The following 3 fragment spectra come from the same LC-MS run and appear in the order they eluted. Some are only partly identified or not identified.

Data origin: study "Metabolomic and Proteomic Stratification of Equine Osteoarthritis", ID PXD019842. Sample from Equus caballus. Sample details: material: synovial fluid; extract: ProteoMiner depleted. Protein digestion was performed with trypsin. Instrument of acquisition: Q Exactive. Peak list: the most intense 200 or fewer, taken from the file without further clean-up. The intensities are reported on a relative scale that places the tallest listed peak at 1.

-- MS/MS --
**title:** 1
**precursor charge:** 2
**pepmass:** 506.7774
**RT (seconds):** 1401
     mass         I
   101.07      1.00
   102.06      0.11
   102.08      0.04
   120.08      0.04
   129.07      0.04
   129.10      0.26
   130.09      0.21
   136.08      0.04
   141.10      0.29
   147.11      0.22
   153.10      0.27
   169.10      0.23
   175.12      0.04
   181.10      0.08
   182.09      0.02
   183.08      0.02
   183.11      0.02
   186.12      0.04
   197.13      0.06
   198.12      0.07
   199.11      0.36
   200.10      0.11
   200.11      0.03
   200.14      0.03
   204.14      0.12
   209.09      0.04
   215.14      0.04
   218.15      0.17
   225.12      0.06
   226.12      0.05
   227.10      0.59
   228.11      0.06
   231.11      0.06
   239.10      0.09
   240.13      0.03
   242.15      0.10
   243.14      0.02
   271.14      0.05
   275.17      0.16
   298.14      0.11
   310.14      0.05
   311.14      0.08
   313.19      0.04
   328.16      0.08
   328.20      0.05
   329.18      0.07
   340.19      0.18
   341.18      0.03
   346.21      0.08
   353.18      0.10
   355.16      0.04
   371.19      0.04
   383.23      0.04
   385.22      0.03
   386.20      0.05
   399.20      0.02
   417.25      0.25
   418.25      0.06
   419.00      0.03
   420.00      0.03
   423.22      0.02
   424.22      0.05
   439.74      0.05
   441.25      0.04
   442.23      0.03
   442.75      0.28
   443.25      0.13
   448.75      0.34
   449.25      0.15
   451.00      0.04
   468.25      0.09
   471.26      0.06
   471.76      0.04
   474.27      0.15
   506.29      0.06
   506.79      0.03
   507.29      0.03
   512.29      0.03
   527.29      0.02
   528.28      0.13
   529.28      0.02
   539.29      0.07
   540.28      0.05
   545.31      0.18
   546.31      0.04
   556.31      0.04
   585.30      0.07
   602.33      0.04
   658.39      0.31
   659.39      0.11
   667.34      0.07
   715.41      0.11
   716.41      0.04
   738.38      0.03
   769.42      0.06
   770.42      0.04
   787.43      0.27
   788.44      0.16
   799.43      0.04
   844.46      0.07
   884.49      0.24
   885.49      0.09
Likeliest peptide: (+57.02)-APELQAQAK [fairly high, 85%]
Modified residues: carbamidomethylation on the N-terminus
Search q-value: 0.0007
Organism: Equus caballus
Annotation: 147.11 = y1, 218.15 = y2, 346.21 = y3, 417.25 = y4, 545.31 = y5, 658.39 = y6, 787.43 = y7, 884.49 = y8, 442.75 = y8^2, 129.07 = b1, 226.12 = b2, 355.16 = b3, 468.25 = b4, 667.34 = b6, 129.10 = y1-H2O, 130.09 = y1-NH3, 200.14 = y2-H2O, 328.20 = y3-H2O, 329.18 = y3-NH3, 528.28 = y5-NH3, 769.42 = y7-H2O, 101.07 = a1, 198.12 = a2, 199.11 = internal-PE-CO, 200.10 = internal-QA, 209.09 = internal-PE-H2O, 215.14 = internal-EL-CO, 225.12 = internal-EL-H2O, 227.10 = internal-PE, 242.15 = internal-LQ, 243.14 = internal-EL, 271.14 = internal-AQA, 313.19 = internal-LQA, 328.16 = internal-QAQ, 340.19 = internal-PEL, 353.18 = internal-ELQ-H2O, 371.19 = internal-ELQ, 399.20 = internal-QAQA, 441.25 = internal-LQAQ, 442.23 = internal-ELQA, 539.29 = internal-PELQA, 102.06 = immonium E, 102.08 = a1 isotope, 200.11 = internal-PE-CO isotope, 228.11 = internal-PE isotope, 418.25 = y4 isotope, 443.25 = y8^2 isotope, 529.28 = y5-NH3 isotope, 540.28 = internal-PELQA isotope, 546.31 = y5 isotope, 659.39 = y6 isotope, 770.42 = y7-H2O isotope, 788.44 = y7 isotope, 885.49 = y8 isotope

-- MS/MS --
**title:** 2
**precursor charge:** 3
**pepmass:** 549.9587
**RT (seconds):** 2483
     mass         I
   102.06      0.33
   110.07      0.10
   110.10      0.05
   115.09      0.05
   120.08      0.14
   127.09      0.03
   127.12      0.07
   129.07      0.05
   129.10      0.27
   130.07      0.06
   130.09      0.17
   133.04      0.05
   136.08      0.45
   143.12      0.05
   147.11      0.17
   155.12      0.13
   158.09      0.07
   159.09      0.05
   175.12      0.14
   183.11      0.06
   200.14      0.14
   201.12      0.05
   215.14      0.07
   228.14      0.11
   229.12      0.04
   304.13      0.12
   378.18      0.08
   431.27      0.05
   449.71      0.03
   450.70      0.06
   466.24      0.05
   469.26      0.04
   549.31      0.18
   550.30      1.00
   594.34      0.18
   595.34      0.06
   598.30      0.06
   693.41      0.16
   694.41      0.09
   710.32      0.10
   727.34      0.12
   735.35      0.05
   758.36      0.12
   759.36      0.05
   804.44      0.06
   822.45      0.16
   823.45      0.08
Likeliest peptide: (+26.02)-KWQEEVEVYRQK [fairly high, 90%]
Modified residues: an acetaldehyde adduct on the N-terminus
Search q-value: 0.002
Organism: Equus caballus
Annotation: 147.11 = y1, 431.27 = y3, 594.34 = y4, 693.41 = y5, 822.45 = y6, 155.12 = b1, 469.26 = b3, 598.30 = b4, 727.34 = b5, 129.10 = y1-H2O, 130.09 = y1-NH3, 804.44 = y6-H2O, 710.32 = b5-NH3, 127.12 = a1, 201.12 = internal-EV-CO, 229.12 = internal-EV, 102.06 = immonium E, 136.08 = immonium Y, 159.09 = immonium W, 595.34 = y4 isotope, 694.41 = y5 isotope, 823.45 = y6 isotope

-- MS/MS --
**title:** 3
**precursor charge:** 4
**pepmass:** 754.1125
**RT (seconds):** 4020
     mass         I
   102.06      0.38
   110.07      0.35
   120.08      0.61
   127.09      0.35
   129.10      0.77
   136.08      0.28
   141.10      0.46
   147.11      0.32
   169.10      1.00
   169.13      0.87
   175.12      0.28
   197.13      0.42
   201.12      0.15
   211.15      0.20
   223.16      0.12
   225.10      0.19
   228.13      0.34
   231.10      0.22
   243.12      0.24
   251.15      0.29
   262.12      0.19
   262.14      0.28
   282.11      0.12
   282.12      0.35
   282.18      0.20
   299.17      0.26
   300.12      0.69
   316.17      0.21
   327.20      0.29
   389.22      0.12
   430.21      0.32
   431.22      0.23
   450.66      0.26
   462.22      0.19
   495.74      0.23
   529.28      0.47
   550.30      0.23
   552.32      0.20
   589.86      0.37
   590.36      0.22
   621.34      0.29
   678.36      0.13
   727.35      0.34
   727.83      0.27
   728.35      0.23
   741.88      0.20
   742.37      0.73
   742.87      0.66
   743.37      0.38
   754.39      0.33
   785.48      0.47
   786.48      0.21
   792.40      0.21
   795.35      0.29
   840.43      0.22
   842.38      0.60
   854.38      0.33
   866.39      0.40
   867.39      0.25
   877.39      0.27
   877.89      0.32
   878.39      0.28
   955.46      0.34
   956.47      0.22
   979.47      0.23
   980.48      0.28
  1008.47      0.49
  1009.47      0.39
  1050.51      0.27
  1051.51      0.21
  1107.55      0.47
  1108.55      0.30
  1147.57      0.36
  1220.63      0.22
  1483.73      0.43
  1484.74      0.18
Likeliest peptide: SH(+57.02)C(+57.02)IAEVKEDDLPSDLPALAADFAEDK [very low, 30%]; else SHC(+57.02)IAE(+57.02)VKEDDLPSDLPALAADFAEDK [very low, 5%]
The peaks do not settle the modification site.
Annotation (best match): 147.11 = y1, 262.14 = y2, 462.22 = y4, 795.35 = y7, 866.39 = y8, 979.47 = y9, 1050.51 = y10, 1147.57 = y11, 282.12 = b2, 854.38 = b7, 727.83 = b12^2, 877.39 = b15^2, 129.10 = y1-H2O, 282.11 = internal-PSD-H2O, 282.18 = internal-LPA, 300.12 = internal-PSD, 327.20 = internal-ALAA, 102.06 = immonium E, 110.07 = immonium H, 120.08 = immonium F, 867.39 = y8 isotope, 877.89 = b15^2 isotope, 878.39 = b15^2 2nd isotope, 980.48 = y9 isotope, 1051.51 = y10 isotope